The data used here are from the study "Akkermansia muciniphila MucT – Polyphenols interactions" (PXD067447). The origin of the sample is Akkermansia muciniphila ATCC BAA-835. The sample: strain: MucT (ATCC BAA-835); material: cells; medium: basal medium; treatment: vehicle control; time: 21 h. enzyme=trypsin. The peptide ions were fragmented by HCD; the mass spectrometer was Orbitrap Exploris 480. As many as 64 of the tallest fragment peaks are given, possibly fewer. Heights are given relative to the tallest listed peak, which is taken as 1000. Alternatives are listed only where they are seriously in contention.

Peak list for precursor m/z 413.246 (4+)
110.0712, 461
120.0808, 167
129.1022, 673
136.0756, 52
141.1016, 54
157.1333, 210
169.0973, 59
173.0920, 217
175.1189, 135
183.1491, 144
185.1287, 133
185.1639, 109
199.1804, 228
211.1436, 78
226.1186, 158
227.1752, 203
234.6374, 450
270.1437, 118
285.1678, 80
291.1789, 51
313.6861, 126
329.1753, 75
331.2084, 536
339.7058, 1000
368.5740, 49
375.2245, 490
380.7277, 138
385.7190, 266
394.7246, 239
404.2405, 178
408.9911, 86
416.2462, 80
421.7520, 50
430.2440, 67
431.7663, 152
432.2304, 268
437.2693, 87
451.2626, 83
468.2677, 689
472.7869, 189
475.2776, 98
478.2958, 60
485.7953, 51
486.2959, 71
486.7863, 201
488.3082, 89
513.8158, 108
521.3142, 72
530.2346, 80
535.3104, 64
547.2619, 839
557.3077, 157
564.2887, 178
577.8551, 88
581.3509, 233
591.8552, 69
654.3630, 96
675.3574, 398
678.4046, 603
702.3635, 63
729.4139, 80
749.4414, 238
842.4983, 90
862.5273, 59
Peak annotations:
  175.12 y1
  331.21 y3
  468.27 y4
  234.64 y4^2+
  581.35 y5
  291.18 y5^2+
  678.40 y6
  339.71 y6^2+
  749.44 y7
  375.22 y7^2+
  862.53 y8
  431.77 y8^2+
  488.31 y9^2+
  368.57 y10^3+
  285.17 b3
  432.23 b4
  547.26 b5
  675.36 b6
  394.72 b7^2+
  451.26 b8^2+
  486.79 b9^2+
  535.31 b10^2+
  591.86 b11^2+
  530.23 b5-NH3
  329.18 b6-H2O^2+
  385.72 b7-H2O^2+
  404.24 a4
  408.99 precursor-NH3^4+
  141.10 internal AP-CO
  157.13 internal LA-CO
  169.10 internal AP
  183.15 internal PL-CO
  185.13 internal LA
  199.18 internal LL-CO
  211.14 internal PL
  227.18 internal LL
  110.07 imm H
  120.08 imm F
Peptide call: RAGFDKLLAPLHGVR
Chance of being right: 99%
PTMs: none; Monoisotopic mass: 1648.9525 Da; Protein: 2-C-methyl-D-erythritol 4-phosphate cytidylyltransferase (Amuc_0068, B2ULC4); Species: Akkermansia muciniphila; Precursor neutral mass: 1648.955 Da